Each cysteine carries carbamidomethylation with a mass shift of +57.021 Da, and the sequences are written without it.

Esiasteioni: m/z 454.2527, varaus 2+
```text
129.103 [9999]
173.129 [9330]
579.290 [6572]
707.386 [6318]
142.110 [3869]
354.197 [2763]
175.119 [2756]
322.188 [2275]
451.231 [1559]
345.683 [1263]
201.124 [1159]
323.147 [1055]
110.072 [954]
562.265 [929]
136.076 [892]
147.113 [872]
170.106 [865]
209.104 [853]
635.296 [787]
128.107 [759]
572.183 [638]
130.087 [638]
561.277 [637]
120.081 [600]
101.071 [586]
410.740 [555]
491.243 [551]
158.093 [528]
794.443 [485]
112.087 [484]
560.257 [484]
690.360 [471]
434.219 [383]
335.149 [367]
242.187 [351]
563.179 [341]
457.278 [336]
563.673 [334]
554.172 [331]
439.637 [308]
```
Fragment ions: {"y1": 175.119, "y2": 322.188, "y3": 451.231, "y4": 579.290, "y5": 707.386, "y5++": 354.197, "y6++": 410.740, "b2": 201.124, "b4": 457.278, "y1-NH3": 158.093, "y4-H2O": 561.277, "y4-NH3": 562.265, "y5-NH3": 690.360, "y5-NH3++": 345.683, "a2": 173.129, "internal-LK": 242.187, "immonium Q": 101.071, "immonium R-NH3": 112.087, "immonium F": 120.081}
Interpretation: SLKQEFR (0.99)
Modifications: none
Molecular formula: C40H66N12O12
Calculated mass: 906.4923 Da
Share of listed intensity explained: 61%
Backbone bonds with an ion: 6 of 6
Neutral mass: 906.491 Da
Stretches of unproven order: none

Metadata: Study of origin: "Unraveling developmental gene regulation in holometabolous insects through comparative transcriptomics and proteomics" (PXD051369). Species: Bombyx mori. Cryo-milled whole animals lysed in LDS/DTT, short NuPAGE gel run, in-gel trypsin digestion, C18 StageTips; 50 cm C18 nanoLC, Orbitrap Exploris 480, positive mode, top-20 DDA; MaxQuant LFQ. Recorded for this sample: material: whole animal; time: pupa, day 3 post-pupation; stage: pupa. The sample was digested using trypsin. Mass spectrometer: Orbitrap Exploris 480. Fragmentation method: HCD.